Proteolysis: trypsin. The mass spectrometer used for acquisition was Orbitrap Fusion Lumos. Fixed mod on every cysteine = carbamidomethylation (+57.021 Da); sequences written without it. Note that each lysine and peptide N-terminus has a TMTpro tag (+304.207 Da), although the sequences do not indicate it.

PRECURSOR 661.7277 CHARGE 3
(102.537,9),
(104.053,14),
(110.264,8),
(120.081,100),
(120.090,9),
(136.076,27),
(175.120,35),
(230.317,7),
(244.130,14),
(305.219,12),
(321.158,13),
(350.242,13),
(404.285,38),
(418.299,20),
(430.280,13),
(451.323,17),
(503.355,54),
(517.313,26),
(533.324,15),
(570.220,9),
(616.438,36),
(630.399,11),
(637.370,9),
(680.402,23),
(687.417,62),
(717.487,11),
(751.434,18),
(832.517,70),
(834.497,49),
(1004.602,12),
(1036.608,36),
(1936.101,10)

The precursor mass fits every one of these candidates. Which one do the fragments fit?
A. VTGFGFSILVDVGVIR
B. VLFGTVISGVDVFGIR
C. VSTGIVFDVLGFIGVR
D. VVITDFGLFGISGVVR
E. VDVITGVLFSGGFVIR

D: VVITDFGLFGISGVVR.

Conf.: 99%
Peak annotations: {"175.120": "y1 +R", "430.280": "y4 +GVV", "517.313": "y5 +S", "630.399": "y6 +I", "687.417": "y7 +G", "834.497": "y8 +F", "1004.602": "y10 +GL", "404.285": "b1 +V", "503.355": "b2 +V", "616.438": "b3 +I", "717.487": "b4 +T", "832.517": "b5 +D", "1036.608": "b7 +FG", "244.130": "internal SGV", "120.081": "imm F", "305.219": "whole tag"}